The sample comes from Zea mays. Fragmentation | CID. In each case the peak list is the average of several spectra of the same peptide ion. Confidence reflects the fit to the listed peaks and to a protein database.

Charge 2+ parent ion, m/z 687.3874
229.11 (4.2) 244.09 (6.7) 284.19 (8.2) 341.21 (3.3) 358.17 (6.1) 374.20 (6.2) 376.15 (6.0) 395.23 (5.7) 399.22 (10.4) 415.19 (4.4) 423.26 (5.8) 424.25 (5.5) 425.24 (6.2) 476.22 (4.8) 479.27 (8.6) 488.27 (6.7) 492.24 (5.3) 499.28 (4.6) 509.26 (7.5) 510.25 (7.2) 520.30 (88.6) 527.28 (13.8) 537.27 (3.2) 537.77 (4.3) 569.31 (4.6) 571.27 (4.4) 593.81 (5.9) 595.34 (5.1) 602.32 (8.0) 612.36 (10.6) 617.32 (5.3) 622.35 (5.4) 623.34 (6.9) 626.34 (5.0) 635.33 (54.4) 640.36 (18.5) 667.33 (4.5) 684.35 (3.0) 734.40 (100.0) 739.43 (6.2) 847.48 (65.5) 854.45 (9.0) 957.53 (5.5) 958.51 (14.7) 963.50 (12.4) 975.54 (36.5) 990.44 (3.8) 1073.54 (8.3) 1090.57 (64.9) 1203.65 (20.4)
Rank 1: GILDQIVDPYLK 99%
Modified residues: none; Theoretical neutral mass: 1372.7602 Da; Bonds covered: 8 of 11
Peak assignments: 229.11 is internal-LD, 244.09 is internal-DQ, 284.19 is b3, 341.21 is internal-QIV, 374.20 is internal-PYL, 376.15 is internal-DPY, 399.22 is b4, 423.26 is y3, 425.24 is internal-IVDP, 479.27 is y8-H2O²⁺, 488.27 is y8²⁺, 499.28 is a5, 509.26 is b5-H2O, 510.25 is b5-NH3, 520.30 is y4, 527.28 is b5, 537.27 is y9-NH3²⁺, 593.81 is y10-NH3²⁺, 602.32 is y10²⁺, 612.36 is a6, 617.32 is y5-H2O, 622.35 is b6-H2O, 623.34 is b6-NH3, 635.33 is y5, 640.36 is b6, 734.40 is y6, 739.43 is b7, 847.48 is y7, 854.45 is b8, 957.53 is y8-H2O, 958.51 is y8-NH3, 975.54 is y8, 1073.54 is y9-NH3, 1090.57 is y9, 1203.65 is y10